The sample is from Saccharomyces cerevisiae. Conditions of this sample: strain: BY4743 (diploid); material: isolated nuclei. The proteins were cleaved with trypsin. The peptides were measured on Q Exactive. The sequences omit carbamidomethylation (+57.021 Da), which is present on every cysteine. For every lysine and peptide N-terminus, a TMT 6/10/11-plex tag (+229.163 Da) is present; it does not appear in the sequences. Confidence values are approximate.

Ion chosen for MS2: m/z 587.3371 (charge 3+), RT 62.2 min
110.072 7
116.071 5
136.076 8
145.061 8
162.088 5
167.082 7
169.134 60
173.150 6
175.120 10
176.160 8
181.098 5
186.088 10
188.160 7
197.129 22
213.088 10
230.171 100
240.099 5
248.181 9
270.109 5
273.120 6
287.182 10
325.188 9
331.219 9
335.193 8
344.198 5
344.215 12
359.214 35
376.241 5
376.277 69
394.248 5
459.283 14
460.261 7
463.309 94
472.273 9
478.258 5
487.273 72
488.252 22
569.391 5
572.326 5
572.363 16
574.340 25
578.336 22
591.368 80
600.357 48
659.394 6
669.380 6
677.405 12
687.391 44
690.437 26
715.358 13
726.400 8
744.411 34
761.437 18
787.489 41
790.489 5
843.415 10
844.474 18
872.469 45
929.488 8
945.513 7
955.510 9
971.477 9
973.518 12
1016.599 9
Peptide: EQLSGQTPVQSK 99%
Modified residues: only the fixed ones
Formula: C70[13C]8H132N18[15N]2O25
Share of listed intensity explained: 77%
Bonds covered: 11 of 11
Observed mass: 1758.989 Da
Termini: one end was not made by the enzyme
Residues whose order the peaks leave open: none
Fragment annotation:
ion	m/z
whole tag	230.171
y2	463.309
y3	591.368
b2	487.273
y1	376.277
int(PV-CO)	169.134
b3	600.357
b6	872.469
b4	687.391
y5	787.489
b1	359.214
b5	744.411
y4	690.437
y3-NH3	574.340
int(PV)	197.129
a6	844.474
a3	572.363
a2	459.283
b7	973.518
int(GQ)	186.088
y3-H2O²⁺	287.182
a1	331.219
int(PVQ)	325.188
y7	1016.599
b7-H2O	955.510
int(SG)	145.061
b5-H2O	726.400
a4	659.394
b4-H2O	669.380
int(SGQ)	273.120
y5²⁺	394.248